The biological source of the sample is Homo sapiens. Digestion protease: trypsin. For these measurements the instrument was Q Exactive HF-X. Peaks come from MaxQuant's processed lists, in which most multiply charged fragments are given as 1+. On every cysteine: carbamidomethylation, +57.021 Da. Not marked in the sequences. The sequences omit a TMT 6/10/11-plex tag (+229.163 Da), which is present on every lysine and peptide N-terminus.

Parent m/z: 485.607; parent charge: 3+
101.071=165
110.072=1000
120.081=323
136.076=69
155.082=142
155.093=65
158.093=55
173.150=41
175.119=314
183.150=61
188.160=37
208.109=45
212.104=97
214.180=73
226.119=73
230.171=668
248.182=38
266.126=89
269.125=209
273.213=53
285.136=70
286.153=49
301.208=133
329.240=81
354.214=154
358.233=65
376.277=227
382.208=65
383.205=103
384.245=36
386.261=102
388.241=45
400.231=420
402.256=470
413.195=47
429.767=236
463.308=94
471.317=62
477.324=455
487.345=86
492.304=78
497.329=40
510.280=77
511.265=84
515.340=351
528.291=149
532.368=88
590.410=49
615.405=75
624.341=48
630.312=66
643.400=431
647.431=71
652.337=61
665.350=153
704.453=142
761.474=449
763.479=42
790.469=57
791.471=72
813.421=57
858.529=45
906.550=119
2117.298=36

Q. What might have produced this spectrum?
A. ATIQFHQPQR (0.99)

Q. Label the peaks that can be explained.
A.
175.119 y1
400.231 y3
528.291 y4
665.350 y5
301.208 b1
402.256 b2
515.340 b3
643.400 b4
790.469 b5
158.093 y1-NH3
286.153 y2-NH3
383.205 y3-NH3
510.280 y4-H2O
511.265 y4-NH3
384.245 b2-H2O
497.329 b3-H2O
273.213 a1
487.345 a3
615.405 a4
226.119 int. QP
266.126 int. HQ
285.136 int. FH
413.195 int. QFH
101.071 Q immonium
110.072 H immonium
120.081 F immonium
230.171 tag ion